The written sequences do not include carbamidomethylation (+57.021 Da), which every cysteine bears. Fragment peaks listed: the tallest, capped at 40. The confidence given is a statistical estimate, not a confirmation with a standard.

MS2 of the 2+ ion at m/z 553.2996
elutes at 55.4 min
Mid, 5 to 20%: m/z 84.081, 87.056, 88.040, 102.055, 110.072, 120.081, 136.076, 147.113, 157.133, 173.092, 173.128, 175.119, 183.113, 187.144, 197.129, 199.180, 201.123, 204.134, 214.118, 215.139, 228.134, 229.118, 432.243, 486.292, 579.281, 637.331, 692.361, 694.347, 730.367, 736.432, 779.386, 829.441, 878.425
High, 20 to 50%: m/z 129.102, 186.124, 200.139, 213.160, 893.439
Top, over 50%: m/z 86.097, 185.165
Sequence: LVNSIM[Oxidation]LDGK - almost certain
Formula: C47H84N12O16S; Calculated mass: 1104.5849 Da; Backbone bonds with an ion: 6 of 9; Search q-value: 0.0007; Precursor neutral mass: 1104.585 Da; Residues whose order the peaks leave open: L1-V2, N3-S4, L7-D8
Peak identities: 147.113 is y1+; 204.134 is y2+; 432.243 is y4+; 579.281 is y5+; 692.361 is y6+; 893.439 is y8+; 213.160 is b2+; 129.102 is y1-H2O+; 186.124 is y2-H2O+; 829.441 is y8-CH4SO+; 185.165 is a2+; 173.128 is SI-CO internal; 183.113 is SI-H2O internal; 201.123 is SI internal; 214.118 is VN internal; 229.118 is LD internal; 84.081 is imm. K-NH3; 86.097 is imm. L/I; 87.056 is imm. N; 88.040 is imm. D

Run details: Digestion was done with trypsin.